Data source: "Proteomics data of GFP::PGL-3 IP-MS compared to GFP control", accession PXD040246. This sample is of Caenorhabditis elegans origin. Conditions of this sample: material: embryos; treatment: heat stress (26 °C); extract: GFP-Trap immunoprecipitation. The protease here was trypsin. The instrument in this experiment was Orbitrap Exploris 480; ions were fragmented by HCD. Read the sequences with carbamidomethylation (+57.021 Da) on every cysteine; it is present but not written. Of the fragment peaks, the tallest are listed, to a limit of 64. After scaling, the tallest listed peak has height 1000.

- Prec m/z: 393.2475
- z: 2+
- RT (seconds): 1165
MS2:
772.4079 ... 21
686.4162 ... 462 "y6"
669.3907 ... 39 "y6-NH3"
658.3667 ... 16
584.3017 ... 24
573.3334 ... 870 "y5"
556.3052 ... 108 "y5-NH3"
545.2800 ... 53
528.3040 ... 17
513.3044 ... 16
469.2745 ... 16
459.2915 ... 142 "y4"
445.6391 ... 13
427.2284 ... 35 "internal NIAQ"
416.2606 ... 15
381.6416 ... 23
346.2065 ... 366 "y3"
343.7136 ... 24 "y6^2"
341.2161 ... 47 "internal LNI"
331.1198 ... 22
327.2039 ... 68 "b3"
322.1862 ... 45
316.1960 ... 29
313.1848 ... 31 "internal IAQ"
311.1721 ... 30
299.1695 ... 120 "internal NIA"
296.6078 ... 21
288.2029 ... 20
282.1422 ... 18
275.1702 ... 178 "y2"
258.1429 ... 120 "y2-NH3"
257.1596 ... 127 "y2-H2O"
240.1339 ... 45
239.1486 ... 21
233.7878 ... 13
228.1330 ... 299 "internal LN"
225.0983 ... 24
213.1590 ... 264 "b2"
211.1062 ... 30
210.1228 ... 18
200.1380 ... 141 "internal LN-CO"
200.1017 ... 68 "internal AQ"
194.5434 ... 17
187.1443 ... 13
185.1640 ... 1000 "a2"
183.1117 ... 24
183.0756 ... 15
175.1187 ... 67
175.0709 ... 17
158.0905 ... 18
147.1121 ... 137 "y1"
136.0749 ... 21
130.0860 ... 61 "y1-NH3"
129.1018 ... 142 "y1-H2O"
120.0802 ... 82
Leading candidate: VLNIAQK
Estimated confidence: high
Modifications: none; Precursor error: -0.3 ppm; Explained intensity: 85%; Cleavages seen: 6 of 6; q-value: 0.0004; Protein: Probable protein disulfide-isomerase A4 (C14B9.2, P34329); Protein positions: 407-413